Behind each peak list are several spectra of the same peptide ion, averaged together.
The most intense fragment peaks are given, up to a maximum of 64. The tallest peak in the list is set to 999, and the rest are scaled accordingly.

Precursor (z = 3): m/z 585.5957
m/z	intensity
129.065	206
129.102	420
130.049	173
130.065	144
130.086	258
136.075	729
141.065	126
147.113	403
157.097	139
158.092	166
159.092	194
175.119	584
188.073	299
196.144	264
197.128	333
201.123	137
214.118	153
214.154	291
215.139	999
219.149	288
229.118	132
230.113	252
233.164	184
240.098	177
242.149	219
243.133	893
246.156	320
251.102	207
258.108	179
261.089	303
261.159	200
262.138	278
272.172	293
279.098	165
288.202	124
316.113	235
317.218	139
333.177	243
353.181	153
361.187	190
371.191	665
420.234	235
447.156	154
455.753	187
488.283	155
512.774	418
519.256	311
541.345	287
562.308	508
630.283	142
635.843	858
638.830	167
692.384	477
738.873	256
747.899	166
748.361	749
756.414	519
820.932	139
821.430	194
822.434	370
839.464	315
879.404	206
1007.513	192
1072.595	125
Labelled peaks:
748.361 y6
129.102 y1-H2O
147.113 y1
519.256 y4
261.089 b2
262.138 y2
130.086 y1-NH3
333.177 y3
879.404 y7
159.092 immonium W
447.156 b4
630.283 y5-NH3
Peptide call: MEGELTNTMTQWADK (prob. 0.99)
Formula: C73H115N19O27S2; Theoretical neutral mass: 1753.7651 Da; Bonds covered: 8 of 14

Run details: The sample under study is from Escherichia coli. Fragmentation was carried out by HCD.